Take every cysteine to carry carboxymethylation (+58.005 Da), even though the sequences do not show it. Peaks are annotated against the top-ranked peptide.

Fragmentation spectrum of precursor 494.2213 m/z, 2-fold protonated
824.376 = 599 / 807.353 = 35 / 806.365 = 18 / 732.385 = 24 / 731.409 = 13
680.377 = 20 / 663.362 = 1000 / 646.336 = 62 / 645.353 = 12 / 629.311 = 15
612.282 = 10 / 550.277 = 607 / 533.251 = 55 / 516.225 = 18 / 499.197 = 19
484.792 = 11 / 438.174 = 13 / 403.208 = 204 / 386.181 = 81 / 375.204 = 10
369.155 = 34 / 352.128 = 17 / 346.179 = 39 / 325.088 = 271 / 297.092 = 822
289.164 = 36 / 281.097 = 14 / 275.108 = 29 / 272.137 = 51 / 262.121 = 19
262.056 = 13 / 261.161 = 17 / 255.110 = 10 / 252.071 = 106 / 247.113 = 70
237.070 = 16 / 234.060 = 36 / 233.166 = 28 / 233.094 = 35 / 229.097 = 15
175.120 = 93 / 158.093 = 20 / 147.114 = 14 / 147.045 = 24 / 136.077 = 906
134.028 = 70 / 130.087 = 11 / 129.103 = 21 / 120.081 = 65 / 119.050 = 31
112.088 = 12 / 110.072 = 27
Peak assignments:
112.088 imm. R-NH3
120.081 imm. F
136.077 imm. Y
158.093 y1-NH3
175.120 y1
233.166 LF-CO internal
247.113 CL-CO internal
261.161 LF internal
262.121 FN internal
272.137 y2-NH3
275.108 CL internal
289.164 y2
297.092 a2
325.088 b2
375.204 LFN internal
386.181 y3-NH3
403.208 y3
438.174 b3
533.251 y4-NH3
550.277 y4
646.336 y5-NH3
663.362 y5
807.353 y6-NH3
824.376 y6
First choice: YCLFNNR
Reliability: near certain
Modifications: only the fixed ones
Cleavages seen: 6 of 6
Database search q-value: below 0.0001
Observed mass: 986.428 Da
Order taken from the database: none

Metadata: Sample organism: Mus musculus. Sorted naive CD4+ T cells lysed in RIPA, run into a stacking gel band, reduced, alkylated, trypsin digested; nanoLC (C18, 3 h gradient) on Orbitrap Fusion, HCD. Recorded for this sample: material: CD4+ T cells. Cleaved with trypsin. MS used: Orbitrap Fusion.